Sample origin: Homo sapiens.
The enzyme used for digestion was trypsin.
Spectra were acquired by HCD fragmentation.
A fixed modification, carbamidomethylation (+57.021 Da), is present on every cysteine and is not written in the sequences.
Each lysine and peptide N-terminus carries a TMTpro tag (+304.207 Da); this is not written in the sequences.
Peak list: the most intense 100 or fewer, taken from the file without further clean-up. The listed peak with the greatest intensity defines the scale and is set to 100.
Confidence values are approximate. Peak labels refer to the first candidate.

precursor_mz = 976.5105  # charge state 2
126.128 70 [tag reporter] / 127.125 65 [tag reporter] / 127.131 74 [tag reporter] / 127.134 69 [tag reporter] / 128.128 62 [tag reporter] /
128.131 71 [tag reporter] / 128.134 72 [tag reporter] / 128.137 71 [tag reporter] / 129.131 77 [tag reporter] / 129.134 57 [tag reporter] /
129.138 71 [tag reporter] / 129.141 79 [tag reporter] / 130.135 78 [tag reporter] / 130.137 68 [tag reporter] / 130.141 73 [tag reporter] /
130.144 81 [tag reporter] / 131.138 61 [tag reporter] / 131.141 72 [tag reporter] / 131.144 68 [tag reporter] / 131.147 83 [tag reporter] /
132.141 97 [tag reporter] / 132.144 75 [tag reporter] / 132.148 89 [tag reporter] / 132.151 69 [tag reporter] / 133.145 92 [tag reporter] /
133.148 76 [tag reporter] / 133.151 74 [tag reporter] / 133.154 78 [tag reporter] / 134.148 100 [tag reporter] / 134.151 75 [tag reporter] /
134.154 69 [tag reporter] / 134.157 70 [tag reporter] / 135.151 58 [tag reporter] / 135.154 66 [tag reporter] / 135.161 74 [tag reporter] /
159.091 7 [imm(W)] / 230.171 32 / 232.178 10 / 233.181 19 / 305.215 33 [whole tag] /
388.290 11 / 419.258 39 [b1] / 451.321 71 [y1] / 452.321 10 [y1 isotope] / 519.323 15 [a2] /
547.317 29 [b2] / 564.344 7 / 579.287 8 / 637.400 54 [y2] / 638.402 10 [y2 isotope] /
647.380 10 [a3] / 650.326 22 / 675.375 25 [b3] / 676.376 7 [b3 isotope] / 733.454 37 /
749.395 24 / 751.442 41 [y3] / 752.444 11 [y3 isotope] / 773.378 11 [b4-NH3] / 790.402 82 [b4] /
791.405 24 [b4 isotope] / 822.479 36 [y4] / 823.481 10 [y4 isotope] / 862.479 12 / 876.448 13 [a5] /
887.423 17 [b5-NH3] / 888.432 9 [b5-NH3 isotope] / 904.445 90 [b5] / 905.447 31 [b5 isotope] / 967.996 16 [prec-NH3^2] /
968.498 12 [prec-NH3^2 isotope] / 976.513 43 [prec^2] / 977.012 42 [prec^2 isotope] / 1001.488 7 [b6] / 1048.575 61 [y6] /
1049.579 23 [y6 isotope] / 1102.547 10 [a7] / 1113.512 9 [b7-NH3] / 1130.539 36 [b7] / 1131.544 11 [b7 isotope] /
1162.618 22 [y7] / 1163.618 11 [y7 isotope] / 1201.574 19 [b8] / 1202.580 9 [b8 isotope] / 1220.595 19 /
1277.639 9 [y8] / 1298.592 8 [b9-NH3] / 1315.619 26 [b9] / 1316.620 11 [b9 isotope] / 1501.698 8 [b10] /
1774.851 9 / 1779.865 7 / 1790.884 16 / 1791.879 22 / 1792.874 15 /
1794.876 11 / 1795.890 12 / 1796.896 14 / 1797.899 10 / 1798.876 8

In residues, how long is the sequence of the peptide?
Residue count: 11.

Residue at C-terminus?
Lysine, written K.

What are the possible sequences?
NQQDNPEANWK (prob. 0.99)

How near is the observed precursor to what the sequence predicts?
A theoretical m/z of 976.5095 puts the error at +1.0 ppm.

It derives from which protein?
DnaJ homolog subfamily C member 13 (DNAJC13, O75165), residues 1952 to 1962.